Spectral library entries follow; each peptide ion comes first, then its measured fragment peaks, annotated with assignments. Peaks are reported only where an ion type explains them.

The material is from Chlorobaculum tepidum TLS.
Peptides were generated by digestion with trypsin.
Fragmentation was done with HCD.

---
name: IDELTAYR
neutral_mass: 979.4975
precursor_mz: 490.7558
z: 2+
mz: [867.419,850.400,849.408,752.393,734.382,623.351,605.340,510.267,493.242,459.209,409.219,392.193,358.161,340.150,338.182,330.167,321.156,245.077,243.134,235.108,229.118,225.123,217.082,215.139,207.113,201.123,197.128]
int: [100.0,3.1,5.7,68.0,10.7,40.4,2.1,50.4,2.1,1.6,15.9,4.5,15.9,2.3,7.9,2.5,10.3,12.4,3.1,2.9,40.0,2.7,8.1,8.3,8.4,28.0,5.4]
ion: ["y7","y7-NH3","y7-H2O","y6","y6-H2O","y5","y5-H2O","y4","y4-NH3","DELT internal","y3","y3-NH3","b3","b3-H2O","y2","a3","y2-NH3","DE internal","EL internal","AY internal","b2","EL-H2O internal","DE-CO internal","LT internal","AY-CO internal","a2","LT-H2O internal"]
Confidence: 0.99

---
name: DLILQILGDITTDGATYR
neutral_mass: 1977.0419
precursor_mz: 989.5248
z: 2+
mz: [1395.713,1282.627,1169.544,1112.530,997.495,567.288,355.233,342.202,242.150,229.118]
int: [31.6,93.7,100.0,24.5,39.3,72.3,20.3,61.1,22.0,49.0]
ion: ["y13","y12","y11","y10","y9","y5","ILQ internal","b3","LQ internal","b2"]
Confidence: 0.99

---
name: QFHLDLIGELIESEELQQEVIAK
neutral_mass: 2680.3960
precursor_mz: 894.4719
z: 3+
mz: [1408.741,1402.705,1279.704,1273.660,1186.633,1166.619,1149.600,1148.609,1057.587,1053.536,1036.515,1035.525,928.544,924.492,867.471,850.446,849.463,815.462,798.436,754.387,737.362,736.378,726.395,687.403,670.375,641.304,624.278,623.295,583.814,559.345,527.273,526.278,430.302,413.193,396.165,386.166,366.175,357.177,346.124,331.234,328.114,300.156,259.093,258.108,257.124,243.133,242.150,241.082,240.097,218.150,217.082,199.071,189.087,187.071]
int: [9.8,19.6,13.4,28.1,12.7,70.1,21.3,9.6,22.7,100.0,31.2,25.4,29.3,29.9,66.5,17.3,10.0,35.6,17.7,54.2,31.1,16.3,9.2,23.8,12.4,26.2,19.5,21.0,18.2,23.5,27.0,13.3,23.7,27.6,9.7,13.2,8.8,17.0,13.6,39.2,10.0,20.9,10.8,10.9,12.7,23.9,14.0,10.6,18.6,66.5,19.2,11.6,12.6,17.4]
ion: ["b12","y12","b11","y11","y10","b10","b10-NH3","b10-H2O","y9","b9","b9-NH3","b9-H2O","y8","b8","b7","b7-NH3","b7-H2O","y7","y7-NH3","b6","b6-NH3","b6-H2O","a6","y6","y6-NH3","b5","b5-NH3","b5-H2O","b10²⁺","y5","b9²⁺","b4","y4","b3","b3-NH3","QQE internal","HLD internal","QEV internal","ESE internal","y3","ESE-H2O internal","IGE internal","EE internal","QE internal","QQ internal","EL internal","LQ internal","EE-H2O internal","QE-H2O internal","y2","ES internal","ES-H2O internal","ES-CO internal","GE internal"]
Confidence: 0.99

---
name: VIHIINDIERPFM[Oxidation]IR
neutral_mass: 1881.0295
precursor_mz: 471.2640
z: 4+
mz: [805.455,766.917,734.918,679.361,653.832,621.833,615.361,596.812,576.388,564.812,539.297,507.298,482.755,463.303,450.756,418.234,386.235,371.238,364.234,350.218]
int: [15.9,14.4,24.7,12.4,20.9,35.9,38.8,24.7,28.3,35.5,31.1,51.7,78.7,40.5,77.7,20.4,24.5,13.2,19.4,100.0]
ion: ["b7","y12²⁺","y12-CH4SO²⁺","y5","y10²⁺","y10-CH4SO²⁺","y5-CH4SO","y9²⁺","b5","y9-CH4SO²⁺","y8²⁺","y8-CH4SO²⁺","y7²⁺","b4","y7-CH4SO²⁺","y6²⁺","y6-CH4SO²⁺","y3-CH4SO","IHI internal","b3"]
Confidence: 0.99

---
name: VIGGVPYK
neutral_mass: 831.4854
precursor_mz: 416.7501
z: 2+
mz: [733.424,620.339,563.318,407.229,389.219,310.176,302.161,270.180,261.123,254.150,233.128,228.134,214.119,213.160,197.128,185.165]
int: [8.9,43.2,2.9,100.0,6.0,22.1,4.6,2.8,24.5,5.3,31.4,3.1,3.8,13.8,7.8,79.1]
ion: ["y7","y6","y5","y3","y3-H2O","y2","y6-NH3²⁺","b3","PY internal","GVP internal","PY-CO internal","IGG internal","GGV internal","b2","VP internal","a2"]
Confidence: 0.99

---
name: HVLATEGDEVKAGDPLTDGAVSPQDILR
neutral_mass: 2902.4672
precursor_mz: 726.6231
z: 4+
mz: [1170.607,1055.580,1051.505,998.566,952.436,927.524,828.456,823.396,816.915,760.372,741.425,711.847,654.336,644.372,522.303,516.314,427.220,421.256,414.732,401.288,371.217,350.218,341.146,332.209,312.192,274.103,237.135,228.134,226.119,217.082,213.087,211.144,209.140,200.140,185.092]
int: [11.0,17.5,23.0,8.8,18.0,45.1,100.0,7.7,22.9,9.9,70.0,50.4,8.9,11.0,8.5,13.4,7.2,7.0,8.5,26.7,19.0,7.0,6.8,8.4,7.1,14.1,40.4,8.5,7.6,11.4,8.6,8.4,33.0,23.0,6.9]
ion: ["y11","y10","b10","y9","b9","y8","y7","b8","b16²⁺","b15²⁺","y6","b14²⁺","b13²⁺","y5","b5","y4","DPLT internal","b4","y7²⁺","y3","y6²⁺","b3","PQD internal","b3-H2O","PLT internal","TDG internal","b2","GAV internal","PQ internal","TD internal","DP internal","PL internal","a2","KA internal","SP internal"]
Confidence: 0.99